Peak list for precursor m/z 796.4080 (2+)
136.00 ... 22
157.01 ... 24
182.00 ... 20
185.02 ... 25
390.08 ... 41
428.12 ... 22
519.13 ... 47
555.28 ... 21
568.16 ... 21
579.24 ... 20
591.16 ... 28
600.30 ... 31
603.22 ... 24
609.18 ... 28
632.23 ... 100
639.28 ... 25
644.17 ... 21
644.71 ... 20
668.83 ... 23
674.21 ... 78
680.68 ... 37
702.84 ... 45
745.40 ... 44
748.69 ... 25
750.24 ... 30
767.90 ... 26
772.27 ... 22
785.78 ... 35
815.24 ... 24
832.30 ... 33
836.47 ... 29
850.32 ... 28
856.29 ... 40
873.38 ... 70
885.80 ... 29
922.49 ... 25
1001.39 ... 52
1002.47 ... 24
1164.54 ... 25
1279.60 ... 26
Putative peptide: LAENYQQLIETNR
Match probability: 0.99
PTMs: none; Calculated mass: 1590.8002 Da; Intensity explained: 40%; Cleavages seen: 8 of 12; Observed mass: 1590.801 Da; Order taken from the database: L1-A2, E3-N4, T11-R13
Ions assigned: 390.08 = y3, 519.13 = y4, 632.23 = y5, 745.40 = y6, 873.38 = y7, 1001.39 = y8, 1164.54 = y9, 185.02 = b2, 428.12 = b4, 591.16 = b5, 157.01 = a2 or y1-H2O, 136.00 = Y immonium, 1002.47 = y8 isotope

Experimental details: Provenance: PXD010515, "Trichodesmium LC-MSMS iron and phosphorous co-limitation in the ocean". The sample originates from Trichodesmium erythraeum IMS101. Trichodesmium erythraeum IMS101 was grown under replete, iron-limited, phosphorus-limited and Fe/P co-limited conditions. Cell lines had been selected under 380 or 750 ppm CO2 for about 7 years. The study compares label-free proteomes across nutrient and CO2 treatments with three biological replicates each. Sample details: strain: IMS101. Cleaved with trypsin. MS instrument: Orbitrap Fusion. Fragments were measured at unit resolution, so match them within 0.5 m/z.